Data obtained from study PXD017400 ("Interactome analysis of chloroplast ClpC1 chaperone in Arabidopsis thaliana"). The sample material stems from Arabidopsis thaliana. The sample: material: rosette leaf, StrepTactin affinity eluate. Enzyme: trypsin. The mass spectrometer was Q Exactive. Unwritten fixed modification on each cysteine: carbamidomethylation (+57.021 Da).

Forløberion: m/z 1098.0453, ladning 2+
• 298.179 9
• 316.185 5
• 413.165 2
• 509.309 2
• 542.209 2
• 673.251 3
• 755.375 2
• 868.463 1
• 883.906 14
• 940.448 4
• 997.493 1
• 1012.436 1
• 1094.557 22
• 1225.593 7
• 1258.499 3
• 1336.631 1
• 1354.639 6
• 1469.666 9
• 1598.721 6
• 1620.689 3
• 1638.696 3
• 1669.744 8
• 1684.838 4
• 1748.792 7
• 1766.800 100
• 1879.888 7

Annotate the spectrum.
[(509.309, "y4"), (755.375, "y6 +MD"), (868.463, "y7 +I"), (997.493, "y8 +E"), (1094.557, "y9 +P"), (1225.593, "y10 +M"), (1354.639, "y11 +E"), (1469.666, "y12 +D"), (1598.721, "y13 +E"), (1669.744, "y14 +A"), (1766.800, "y15 +P"), (883.906, "y15++"), (1879.888, "y16 +L"), (940.448, "y16++"), (316.185, "b3 +TTI"), (1336.631, "y11-H2O"), (1748.792, "y15-H2O"), (298.179, "b3-H2O"), (413.165, "int PAED"), (542.209, "int PAEDE"), (673.251, "int PAEDEM")]

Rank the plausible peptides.
TTILPAEDEMPEIMDSFKK
Posterior probability: 90%

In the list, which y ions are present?
y4, y6, y7, y8, y9, y10, y11, y12, y13, y14, y15 and y16.

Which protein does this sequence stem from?
Glutamate--glyoxylate aminotransferase 1 (GGAT1, Q9LR30), residues 445 to 463.

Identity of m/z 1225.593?
The m/z 1225.593 peak is y10, meaning the last 10 residues (MPEIMDSFKK), charge 1+.